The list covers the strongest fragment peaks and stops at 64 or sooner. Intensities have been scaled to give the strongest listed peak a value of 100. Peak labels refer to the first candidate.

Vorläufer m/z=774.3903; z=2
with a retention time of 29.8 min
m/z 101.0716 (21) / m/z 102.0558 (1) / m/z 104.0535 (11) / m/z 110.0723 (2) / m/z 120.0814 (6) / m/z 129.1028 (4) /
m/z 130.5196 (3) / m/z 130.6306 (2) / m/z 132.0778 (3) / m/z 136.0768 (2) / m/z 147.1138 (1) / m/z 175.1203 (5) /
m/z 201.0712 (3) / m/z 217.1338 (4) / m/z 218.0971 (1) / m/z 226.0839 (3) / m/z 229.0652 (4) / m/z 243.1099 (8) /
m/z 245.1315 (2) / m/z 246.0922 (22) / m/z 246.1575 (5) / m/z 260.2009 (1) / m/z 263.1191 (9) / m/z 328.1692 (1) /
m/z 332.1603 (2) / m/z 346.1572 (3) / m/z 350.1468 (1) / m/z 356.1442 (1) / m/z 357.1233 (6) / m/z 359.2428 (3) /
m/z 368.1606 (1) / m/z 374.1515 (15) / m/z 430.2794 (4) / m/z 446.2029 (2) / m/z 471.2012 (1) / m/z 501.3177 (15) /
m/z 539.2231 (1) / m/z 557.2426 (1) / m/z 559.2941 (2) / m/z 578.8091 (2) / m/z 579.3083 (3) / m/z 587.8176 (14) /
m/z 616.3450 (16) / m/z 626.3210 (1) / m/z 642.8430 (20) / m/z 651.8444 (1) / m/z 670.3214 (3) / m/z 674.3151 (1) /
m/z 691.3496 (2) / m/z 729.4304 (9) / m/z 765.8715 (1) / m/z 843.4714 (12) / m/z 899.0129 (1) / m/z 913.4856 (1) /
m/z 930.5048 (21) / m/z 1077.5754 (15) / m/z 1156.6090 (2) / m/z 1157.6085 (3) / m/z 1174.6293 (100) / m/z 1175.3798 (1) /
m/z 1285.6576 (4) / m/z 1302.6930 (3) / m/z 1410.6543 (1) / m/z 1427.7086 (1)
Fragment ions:
175.12: y1
246.16: y2
359.24: y3
430.28: y4
501.32: y5
616.35: y6
729.43: y7
843.47: y8
930.50: y9
1077.58: y10
1174.63: y11
587.82: y11^2+
1302.69: y12
651.84: y12^2+
246.09: b2
374.15: b3
471.20: b4
913.49: y9-17
1156.61: y11-18
1157.61: y11-17
578.81: y11-18^2+
579.31: y11-17^2+
1285.66: y12-17
642.84: y12-18^2+
229.07: b2-17
356.14: b3-18
357.12: b3-17
218.10: a2
346.16: a3
765.87: precursor-17^2+
217.13: internal-PF-28
243.11: internal-NQ
245.13: internal-PF
332.16: internal-PFS
446.20: internal-PFSN
559.29: internal-PFSNI
674.32: internal-PFSNID
101.07: Imm-Q
104.05: Imm-M
120.08: Imm-F
Putative peptide: MNQPFSNIDAAIAR
Confidence: 99%
Bond coverage: 12 of 13
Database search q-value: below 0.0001
Residues the ladder does not order: M1-N2

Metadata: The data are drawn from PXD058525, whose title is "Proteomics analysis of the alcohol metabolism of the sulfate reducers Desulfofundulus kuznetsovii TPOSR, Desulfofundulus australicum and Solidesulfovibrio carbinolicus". The digestion used trypsin. Fragmentation was carried out by HCD, with Orbitrap Exploris 480 as the instrument.